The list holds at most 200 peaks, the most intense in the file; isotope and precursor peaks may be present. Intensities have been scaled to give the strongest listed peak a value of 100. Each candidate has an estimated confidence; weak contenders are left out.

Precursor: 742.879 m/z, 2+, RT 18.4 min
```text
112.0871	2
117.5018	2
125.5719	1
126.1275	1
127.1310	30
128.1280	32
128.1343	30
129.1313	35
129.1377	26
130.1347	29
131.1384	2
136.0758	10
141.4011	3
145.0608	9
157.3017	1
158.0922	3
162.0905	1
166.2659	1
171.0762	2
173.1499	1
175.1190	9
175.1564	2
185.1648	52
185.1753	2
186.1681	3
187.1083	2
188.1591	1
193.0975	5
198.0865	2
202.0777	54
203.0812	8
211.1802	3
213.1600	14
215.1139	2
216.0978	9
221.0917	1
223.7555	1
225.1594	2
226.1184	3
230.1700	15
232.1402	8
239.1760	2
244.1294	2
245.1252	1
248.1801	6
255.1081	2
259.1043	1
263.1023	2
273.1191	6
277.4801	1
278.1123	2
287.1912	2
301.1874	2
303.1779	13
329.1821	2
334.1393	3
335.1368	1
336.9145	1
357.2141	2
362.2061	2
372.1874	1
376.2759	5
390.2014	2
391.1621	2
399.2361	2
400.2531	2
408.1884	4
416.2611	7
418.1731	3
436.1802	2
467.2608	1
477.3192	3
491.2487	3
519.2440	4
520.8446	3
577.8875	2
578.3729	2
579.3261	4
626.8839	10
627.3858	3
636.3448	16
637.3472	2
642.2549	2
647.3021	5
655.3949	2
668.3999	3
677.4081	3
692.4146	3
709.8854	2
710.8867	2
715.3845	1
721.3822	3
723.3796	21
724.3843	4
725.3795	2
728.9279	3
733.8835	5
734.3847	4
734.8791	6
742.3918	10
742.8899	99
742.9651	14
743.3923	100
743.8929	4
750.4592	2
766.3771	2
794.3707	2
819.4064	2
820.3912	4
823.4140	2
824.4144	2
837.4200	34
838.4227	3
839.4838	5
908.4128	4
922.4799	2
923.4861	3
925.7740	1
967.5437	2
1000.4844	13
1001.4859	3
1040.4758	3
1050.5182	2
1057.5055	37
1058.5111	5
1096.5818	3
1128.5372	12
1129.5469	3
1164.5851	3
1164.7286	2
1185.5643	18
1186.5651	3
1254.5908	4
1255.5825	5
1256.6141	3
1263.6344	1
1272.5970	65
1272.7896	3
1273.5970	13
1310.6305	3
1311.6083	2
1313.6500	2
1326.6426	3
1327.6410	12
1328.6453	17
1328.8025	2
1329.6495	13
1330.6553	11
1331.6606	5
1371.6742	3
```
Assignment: LVSGAGYNSGYIAGR [almost certain, 99%]
Formula: C65H101N19O21
Calculated mass: 1483.7419 Da
Cleavages seen: 14 of 14
Residues the ladder does not order: none
Peak labels: 1272.5970 [y13]; 185.1648 [a2]; 1057.5055 [y10]; 129.1313 [reporter]; 837.4200 [y8]; 128.1280 [reporter]; 127.1310 [reporter]; 128.1343 [reporter]; 130.1347 [reporter]; 129.1377 [reporter]; 723.3796 [y7]; 1185.5643 [y12]; 636.3448 [y6]; 213.1600 [b2]; 1000.4844 [y9]; 1273.5970 [y13 13C]; 303.1779 [y3]; 1128.5372 [y11]; 136.0758 [immonium Y]; 216.0978 [internal SGA]; 175.1190 [y1]; 145.0608 [internal SG]; 232.1402 [y2]; 416.2611 [y4]; 273.1191 [internal SGAG]; 193.0975 [internal GY-CO]; 1058.5111 [y10 13C]; 724.3843 [y7 13C]; 1254.5908 [y13-H2O]; 820.3912 [y8-NH3]; 579.3261 [y5]; 1310.6305 [b14]; 838.4227 [y8 13C]; 1040.4758 [y10-NH3]; 158.0922 [y1-NH3]; 1371.6742 [y14]; 1001.4859 [y9 13C]; 226.1184 [internal VSG-H2O]; 186.1681 [a2 13C]; 1129.5469 [y11 13C]; 1186.5651 [y12 13C]; 244.1294 [internal VSG]; 357.2141 [b4]; 198.0865 [internal SGA-H2O]; 131.1384 [reporter]; 819.4064 [y8-H2O]; 215.1139 [y2-NH3]; 399.2361 [y4-NH3]; 112.0871 [immonium R-NH3]; 187.1083 [internal VS]; 278.1123 [internal YN]; 637.3472 [y6 13C]; 259.1043 [internal NSG]; 467.2608 [b6-H2O]; 221.0917 [internal GY]; 335.1368 [internal GYN]; 126.1275 [reporter]

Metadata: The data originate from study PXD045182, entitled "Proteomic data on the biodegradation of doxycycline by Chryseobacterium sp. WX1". The sample analysed here came from Chryseobacterium sp. P567. Conditions of this sample: strain: WX1; material: cells; time: 24 h; medium: doxycycline degradation medium. The digest was prepared with trypsin. Acquired on Orbitrap Exploris 480 with HCD.